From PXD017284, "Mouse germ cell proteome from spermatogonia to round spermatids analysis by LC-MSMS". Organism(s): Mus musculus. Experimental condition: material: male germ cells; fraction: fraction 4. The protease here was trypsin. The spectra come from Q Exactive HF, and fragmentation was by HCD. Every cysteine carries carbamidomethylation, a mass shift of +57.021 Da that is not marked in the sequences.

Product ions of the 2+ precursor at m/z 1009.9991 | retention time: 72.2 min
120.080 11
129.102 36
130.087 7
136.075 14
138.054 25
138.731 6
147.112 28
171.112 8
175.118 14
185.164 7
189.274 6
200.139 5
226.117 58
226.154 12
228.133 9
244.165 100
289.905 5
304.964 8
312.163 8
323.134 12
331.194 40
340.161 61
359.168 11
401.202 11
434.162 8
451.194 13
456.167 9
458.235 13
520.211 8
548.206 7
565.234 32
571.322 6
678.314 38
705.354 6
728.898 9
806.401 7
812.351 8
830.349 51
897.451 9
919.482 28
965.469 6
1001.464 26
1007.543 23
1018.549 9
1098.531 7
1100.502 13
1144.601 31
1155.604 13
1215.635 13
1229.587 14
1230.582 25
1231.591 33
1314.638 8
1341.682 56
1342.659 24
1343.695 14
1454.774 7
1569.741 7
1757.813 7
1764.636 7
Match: [-17.0265]-QNPQNIGEHVLTCTLSPK (99%)
Molecular formula: C86H139N25O29S; Monoisotopic mass: 2017.9891 Da; Precursor mass error: -2.7 ppm; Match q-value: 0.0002; Residues the ladder does not order: Q1-N2, G7-E8, C13-L15
Fragment annotation: 147.112 y(1), 244.165 y(2), 331.194 y(3), 705.354 y(6), 806.401 y(7), 919.482 y(8), 1018.549 y(9), 1155.604 y(10), 1341.682 y(12), 1454.774 y(13), 897.451 y(16)++, 323.134 b(3), 451.194 b(4), 565.234 b(5), 678.314 b(6), 1100.502 b(10), 1314.638 b(12), 129.102 y(1)-H2O, 130.087 y(1)-NH3, 226.154 y(2)-H2O, 434.162 b(4)-NH3, 548.206 b(5)-NH3, 1757.813 b(16)-H2O, 1001.464 p-NH3++, 171.112 internal IG, 200.139 internal NI-CO, 226.117 internal PQ, 228.133 internal NI, 340.161 internal NPQ